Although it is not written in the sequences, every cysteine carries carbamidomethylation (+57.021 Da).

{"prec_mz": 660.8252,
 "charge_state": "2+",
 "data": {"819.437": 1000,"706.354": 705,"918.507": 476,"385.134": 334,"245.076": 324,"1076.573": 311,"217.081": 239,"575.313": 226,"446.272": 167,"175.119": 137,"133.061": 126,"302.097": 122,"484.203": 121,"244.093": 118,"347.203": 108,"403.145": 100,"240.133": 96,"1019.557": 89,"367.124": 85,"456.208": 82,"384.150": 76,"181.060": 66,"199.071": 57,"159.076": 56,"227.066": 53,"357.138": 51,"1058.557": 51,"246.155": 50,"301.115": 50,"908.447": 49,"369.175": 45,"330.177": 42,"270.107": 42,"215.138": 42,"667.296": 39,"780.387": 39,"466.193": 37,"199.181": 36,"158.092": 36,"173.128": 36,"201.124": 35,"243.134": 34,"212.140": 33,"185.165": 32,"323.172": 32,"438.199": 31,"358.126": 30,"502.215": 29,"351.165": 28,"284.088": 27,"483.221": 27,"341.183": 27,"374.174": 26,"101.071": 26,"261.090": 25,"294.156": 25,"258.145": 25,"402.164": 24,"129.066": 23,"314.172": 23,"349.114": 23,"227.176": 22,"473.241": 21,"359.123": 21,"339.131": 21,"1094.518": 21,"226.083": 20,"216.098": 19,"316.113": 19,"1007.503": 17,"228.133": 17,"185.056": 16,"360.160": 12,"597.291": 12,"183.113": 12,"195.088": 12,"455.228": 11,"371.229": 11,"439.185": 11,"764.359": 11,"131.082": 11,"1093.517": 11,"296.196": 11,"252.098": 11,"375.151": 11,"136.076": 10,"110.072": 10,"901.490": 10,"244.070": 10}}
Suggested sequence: DQ(deam)GTVIMEVTAR
Chance of being right: 0.99
Modifications: deamidation on Q2 | Calculated monoisotopic mass: 1319.6391 Da | Error: -2.5 ppm | Backbone bonds with an ion: 10 of 11 | Measured neutral mass: 1319.636 Da
Labelled peaks:
ion	m/z
y7	819.437
y6	706.354
y8	918.507
b4-H2O	385.134
b2	245.076
y10	1076.573
a2	217.081
y5	575.313
y4	446.272
y1	175.119
b3	302.097
b5-H2O	484.203
y3	347.203
b4	403.145
internal GTV-H2O	240.133
y9	1019.557
internal GT	159.076
b2-H2O	227.066
y10-H2O	1058.557
y2	246.155
y3-NH3	330.177
y1-NH3	158.092
internal TV-CO	173.128
internal TV	201.124
b5	502.215
b3-H2O	284.088
internal IME	374.174
internal ME	261.090
internal GTV	258.145
internal VIME	473.241
internal MEV	360.160
b6-H2O	597.291
internal TV-H2O	183.113
internal GTVI	371.229
internal GT-CO	131.082
a4	375.151

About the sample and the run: Sampled organism(s): Xenopus tropicalis. Sample details: material: whole embryo lysate, soluble fraction; genotype: wild type; treatment: uninjected control; time: stage 12. Measurements were performed with LTQ Orbitrap Elite as the instrument.